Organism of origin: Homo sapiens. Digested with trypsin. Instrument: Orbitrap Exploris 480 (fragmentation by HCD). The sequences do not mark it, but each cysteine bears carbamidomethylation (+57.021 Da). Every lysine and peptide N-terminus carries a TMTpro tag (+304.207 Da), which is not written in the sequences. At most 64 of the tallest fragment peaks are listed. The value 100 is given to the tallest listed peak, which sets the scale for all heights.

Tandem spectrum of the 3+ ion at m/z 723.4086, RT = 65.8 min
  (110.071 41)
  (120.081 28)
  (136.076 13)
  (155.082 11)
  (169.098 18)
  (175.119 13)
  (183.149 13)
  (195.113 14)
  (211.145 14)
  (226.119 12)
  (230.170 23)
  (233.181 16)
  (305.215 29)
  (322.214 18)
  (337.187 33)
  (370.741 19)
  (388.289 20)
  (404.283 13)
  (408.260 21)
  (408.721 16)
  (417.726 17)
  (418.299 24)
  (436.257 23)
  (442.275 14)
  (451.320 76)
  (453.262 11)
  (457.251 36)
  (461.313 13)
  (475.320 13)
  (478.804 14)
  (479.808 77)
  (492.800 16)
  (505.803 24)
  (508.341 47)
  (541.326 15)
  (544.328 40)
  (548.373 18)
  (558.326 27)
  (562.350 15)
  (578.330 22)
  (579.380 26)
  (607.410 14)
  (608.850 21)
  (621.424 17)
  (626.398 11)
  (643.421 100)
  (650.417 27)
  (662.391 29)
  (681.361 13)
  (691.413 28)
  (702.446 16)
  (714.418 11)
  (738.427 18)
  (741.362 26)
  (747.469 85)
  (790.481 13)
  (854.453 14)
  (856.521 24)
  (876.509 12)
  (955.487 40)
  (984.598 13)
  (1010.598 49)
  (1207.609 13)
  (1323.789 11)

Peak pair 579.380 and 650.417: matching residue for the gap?
They sit 71.037 apart, and that matches alanine (A) (residue mass 71.037).

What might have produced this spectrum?
RLS(+79.97)PPFPLEPAQK
Match confidence: 99%

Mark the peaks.
- 120.081: F immonium
- 305.215: tag ion
- 322.214: b3-H3PO4++
- 370.741: b4-H3PO4++
- 451.320: y1
- 461.313: b1
- 492.800: b6-H3PO4++
- 541.326: b7-H3PO4++
- 562.350: y2-NH3
- 579.380: y2
- 608.850: y8-NH3++
- 643.421: b3-H3PO4
- 650.417: y3
- 662.391: b9-H3PO4++
- 681.361: int PPFPLE
- 714.418: y10++
- 747.469: y4
- 854.453: y12++
- 876.509: y5
- 984.598: b6-H3PO4
- 1323.789: b9-H3PO4

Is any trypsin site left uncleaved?
The chain stayed uncut after R1, which makes 1.

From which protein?
Exophilin-5 (EXPH5, Q8NEV8), residues 1751 to 1763.

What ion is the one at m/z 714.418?
Ion: y10++. m/z: 714.418. Corresponds to the last 10 residues (PPFPLEPAQK), charge 2+.